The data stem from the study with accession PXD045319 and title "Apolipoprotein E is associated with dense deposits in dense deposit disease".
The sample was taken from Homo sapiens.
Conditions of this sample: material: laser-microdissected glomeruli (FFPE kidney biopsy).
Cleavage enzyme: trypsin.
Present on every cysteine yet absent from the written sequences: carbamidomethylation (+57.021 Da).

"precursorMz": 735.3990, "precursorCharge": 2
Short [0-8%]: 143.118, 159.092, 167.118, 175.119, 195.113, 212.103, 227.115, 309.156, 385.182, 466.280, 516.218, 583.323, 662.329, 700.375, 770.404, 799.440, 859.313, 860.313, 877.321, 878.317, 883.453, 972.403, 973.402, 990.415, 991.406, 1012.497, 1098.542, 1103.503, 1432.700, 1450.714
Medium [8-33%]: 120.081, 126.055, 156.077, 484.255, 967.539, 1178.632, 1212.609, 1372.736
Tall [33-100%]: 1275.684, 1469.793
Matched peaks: [(120.081, "immonium F"), (167.118, "a2+"), (175.119, "y1+"), (195.113, "b2+"), (212.103, "internal-PN"), (309.156, "internal-PPN"), (466.280, "y4+"), (700.375, "y6+"), (799.440, "y7+"), (967.539, "y9+"), (1178.632, "y11+"), (1275.684, "y12+"), (1372.736, "y13+"), (1469.793, "precursor+")]
Best candidate: PPPPNPAVSFPPPR 99%
Modified residues: none
Formula: C70H104N18O17
Theoretical neutral mass: 1468.7827 Da
Matched intensity: 63%
Backbone bonds with an ion: 8 of 13
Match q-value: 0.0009
Taxon: Homo sapiens
Precursor neutral mass: 1468.783 Da
Cleavage: one end was not made by the enzyme
Stretches of unproven order: P4-N5, P6-A7, S9-F10